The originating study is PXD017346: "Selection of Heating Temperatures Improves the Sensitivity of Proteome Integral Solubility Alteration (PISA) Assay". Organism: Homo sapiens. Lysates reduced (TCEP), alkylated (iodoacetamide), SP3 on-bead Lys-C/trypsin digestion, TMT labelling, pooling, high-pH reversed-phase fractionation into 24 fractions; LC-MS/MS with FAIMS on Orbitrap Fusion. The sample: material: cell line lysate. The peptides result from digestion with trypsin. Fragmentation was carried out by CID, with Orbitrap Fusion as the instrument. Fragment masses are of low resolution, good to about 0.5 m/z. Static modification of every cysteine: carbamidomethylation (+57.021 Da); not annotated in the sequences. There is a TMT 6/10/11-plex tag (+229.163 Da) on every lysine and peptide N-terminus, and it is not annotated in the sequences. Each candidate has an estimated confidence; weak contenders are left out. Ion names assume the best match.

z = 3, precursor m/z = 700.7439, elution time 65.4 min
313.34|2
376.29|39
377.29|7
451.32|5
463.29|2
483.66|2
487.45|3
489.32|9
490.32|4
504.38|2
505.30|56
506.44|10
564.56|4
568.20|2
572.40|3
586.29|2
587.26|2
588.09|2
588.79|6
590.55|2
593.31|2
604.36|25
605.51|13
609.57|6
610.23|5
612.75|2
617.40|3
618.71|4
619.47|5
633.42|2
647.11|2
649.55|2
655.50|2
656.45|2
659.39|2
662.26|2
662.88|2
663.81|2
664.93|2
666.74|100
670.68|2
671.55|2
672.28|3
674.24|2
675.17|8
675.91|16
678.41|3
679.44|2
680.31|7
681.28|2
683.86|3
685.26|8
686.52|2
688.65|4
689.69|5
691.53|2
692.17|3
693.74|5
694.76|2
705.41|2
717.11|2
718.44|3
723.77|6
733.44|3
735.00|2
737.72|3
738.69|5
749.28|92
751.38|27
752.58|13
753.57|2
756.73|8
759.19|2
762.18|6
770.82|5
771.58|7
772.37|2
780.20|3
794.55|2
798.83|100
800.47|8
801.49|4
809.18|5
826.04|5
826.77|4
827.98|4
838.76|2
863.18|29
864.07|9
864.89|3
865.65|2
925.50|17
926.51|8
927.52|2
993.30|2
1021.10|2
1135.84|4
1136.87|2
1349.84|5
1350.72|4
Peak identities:
- 666.74: b10-H2O++
- 798.83: b12++
- 749.28: b11++
- 505.30: y2
- 376.29: y1
- 863.18: b13++
- 751.38: y4
- 604.36: y3
- 925.50: b6
- 605.51: y3 iso1
- 752.58: y4 iso1
- 506.44: y2 iso1
- 926.51: b6 iso1
- 377.29: y1 iso1
- 1349.84: b10
- 1350.72: b10 iso1
- 733.44: y4-H2O
- 705.41: b4
Suggested sequence: SQFIGYPITLFVEK
Posterior probability: 0.99
Calculated monoisotopic mass: 2099.2073 Da | Precursor mass error: +1.2 ppm | Share of listed intensity explained: 65% | Cleavages seen: 6 of 13 | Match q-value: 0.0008 | Measured neutral mass: 2099.210 Da | Order not shown by the fragments: S1-I4, G5-Y6, P7-L10